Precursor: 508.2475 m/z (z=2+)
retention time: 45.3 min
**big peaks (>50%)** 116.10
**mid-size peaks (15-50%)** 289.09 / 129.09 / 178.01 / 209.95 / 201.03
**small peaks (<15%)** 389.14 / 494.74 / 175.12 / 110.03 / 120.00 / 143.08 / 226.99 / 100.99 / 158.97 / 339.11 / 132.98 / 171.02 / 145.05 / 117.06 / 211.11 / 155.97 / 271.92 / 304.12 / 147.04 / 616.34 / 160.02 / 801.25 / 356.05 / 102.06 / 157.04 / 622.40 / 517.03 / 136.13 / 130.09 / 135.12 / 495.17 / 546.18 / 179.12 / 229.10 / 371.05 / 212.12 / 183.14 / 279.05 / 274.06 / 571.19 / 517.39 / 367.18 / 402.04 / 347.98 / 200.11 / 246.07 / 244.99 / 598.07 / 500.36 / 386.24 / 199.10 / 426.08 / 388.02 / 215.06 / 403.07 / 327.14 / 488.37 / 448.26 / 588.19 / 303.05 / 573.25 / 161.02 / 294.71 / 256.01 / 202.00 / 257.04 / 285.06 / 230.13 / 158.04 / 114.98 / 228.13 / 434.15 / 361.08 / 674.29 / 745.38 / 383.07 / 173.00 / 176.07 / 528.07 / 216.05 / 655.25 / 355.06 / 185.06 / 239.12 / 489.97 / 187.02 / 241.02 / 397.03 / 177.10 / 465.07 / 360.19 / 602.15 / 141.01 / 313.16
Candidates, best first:
* DLC[+57.0215]QVQGVP (0.99)
Mods: carbamidomethylation on C3
Calculated mass: 1014.4804 Da
Precursor mass error: +0.0 ppm
Intensity explained: 21%
Bonds covered: 6 of 8
Observed mass: 1014.480 Da
Cleavage: one end was not made by the enzyme
Fragment assignments: y1 116.10, a2 201.03, y2 215.06, b2 229.10, y3 271.92, b3-H2O 371.05, b3 389.14, b5 616.34

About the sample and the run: Proteins were digested with trypsin. Fragmentation was done with HCD. Fragment masses are of low resolution, good to about 0.5 m/z.